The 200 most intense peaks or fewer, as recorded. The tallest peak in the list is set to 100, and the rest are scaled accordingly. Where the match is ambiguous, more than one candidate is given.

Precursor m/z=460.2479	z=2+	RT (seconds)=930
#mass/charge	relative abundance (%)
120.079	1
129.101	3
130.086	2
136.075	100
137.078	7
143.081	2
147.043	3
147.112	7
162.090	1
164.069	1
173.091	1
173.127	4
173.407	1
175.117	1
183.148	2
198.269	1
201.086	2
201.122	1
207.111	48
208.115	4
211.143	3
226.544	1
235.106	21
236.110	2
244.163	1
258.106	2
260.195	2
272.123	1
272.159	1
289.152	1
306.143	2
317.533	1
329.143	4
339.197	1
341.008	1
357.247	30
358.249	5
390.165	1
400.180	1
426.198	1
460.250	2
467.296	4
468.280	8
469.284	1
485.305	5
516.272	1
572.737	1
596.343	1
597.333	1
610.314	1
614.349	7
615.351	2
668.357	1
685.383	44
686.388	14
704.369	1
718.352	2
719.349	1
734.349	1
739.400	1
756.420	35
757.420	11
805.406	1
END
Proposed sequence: YAAEQPLK (prob. 99%)
Cleavages seen: 7 of 7
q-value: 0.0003
Neutral mass: 918.481 Da
Order taken from the database: none
Ions assigned:
- Y immonium, 136.075
- a2, 207.111
- y6, 685.383
- y7, 756.420
- y3, 357.247
- b2, 235.106
- y6 13C, 686.388
- y7 13C, 757.420
- y4-NH3, 468.280
- y1, 147.112
- y5, 614.349
- Y immonium 13C, 137.078
- y4, 485.305
- y3 13C, 358.249
- a2 13C, 208.115
- internal AEQ, 329.143
- y4-H2O, 467.296
- y1-H2O, 129.101
- internal PL, 211.143
- internal PL-CO, 183.148
- y2, 260.195
- internal EQ, 258.106
- y1-NH3, 130.086
- y5 13C, 615.351
- b2 13C, 236.110
- b3, 306.143
- internal AE, 201.086
- internal AA, 143.081
- internal AEQP, 426.198
- internal AAEQ, 400.180
- y6-NH3, 668.357
- internal AAE, 272.123
- internal AE-CO, 173.091
- y4-NH3 13C, 469.284
- internal QPL, 339.197
- y7-NH3, 739.400

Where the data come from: Proteins were proteolysed with trypsin. How were the spectra acquired? On Orbitrap Exploris 480, using HCD.